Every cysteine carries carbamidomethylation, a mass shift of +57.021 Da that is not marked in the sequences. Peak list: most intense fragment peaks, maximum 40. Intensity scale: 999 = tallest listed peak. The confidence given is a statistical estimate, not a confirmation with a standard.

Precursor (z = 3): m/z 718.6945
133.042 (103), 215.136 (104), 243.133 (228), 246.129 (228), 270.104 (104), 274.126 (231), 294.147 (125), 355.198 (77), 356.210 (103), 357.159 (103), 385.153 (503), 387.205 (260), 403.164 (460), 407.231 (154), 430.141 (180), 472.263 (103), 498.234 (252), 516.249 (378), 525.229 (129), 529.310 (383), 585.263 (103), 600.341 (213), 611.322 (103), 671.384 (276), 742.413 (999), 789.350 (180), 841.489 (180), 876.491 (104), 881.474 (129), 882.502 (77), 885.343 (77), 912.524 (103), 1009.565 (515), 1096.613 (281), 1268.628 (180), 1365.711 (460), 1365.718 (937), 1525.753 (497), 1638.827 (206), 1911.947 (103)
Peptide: ELCLLCPGDSPAVAAAPERK
Match probability: 99%
PTMs: only the fixed ones
Precursor error: +0.4 ppm
Intensity explained: 70%
Backbone bonds with an ion: 13 of 19
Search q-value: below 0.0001
Precursor neutral mass: 2153.062 Da
Order not shown by the fragments: E1-L2, P7-D9, P17-K20
Peak annotations:
* 742.413 = y7
* 1009.565 = y10
* 385.153 = b3-H2O
* 1525.753 = y15
* 403.164 = b3
* 1365.711 = y14
* 529.310 = y4
* 516.249 = b4
* 1096.613 = y11
* 671.384 = y6
* 387.205 = int. LCL
* 498.234 = b4-H2O
* 243.133 = b2
* 600.341 = y5
* 1638.827 = y16
* 430.141 = int. CPGD
* 841.489 = y8
* 525.229 = int. PGDSPA
* 215.136 = a2
* 611.322 = b5-H2O
* 133.042 = Imm-C(cam)
* 912.524 = y9
* 1911.947 = y18
* 355.198 = int. SPAV

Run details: This one is from Sus scrofa domesticus. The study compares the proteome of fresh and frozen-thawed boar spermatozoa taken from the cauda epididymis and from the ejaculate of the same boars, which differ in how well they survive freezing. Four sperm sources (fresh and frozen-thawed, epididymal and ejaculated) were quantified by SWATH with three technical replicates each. Protein digestion was performed with trypsin. For these measurements the instrument was TripleTOF 5600.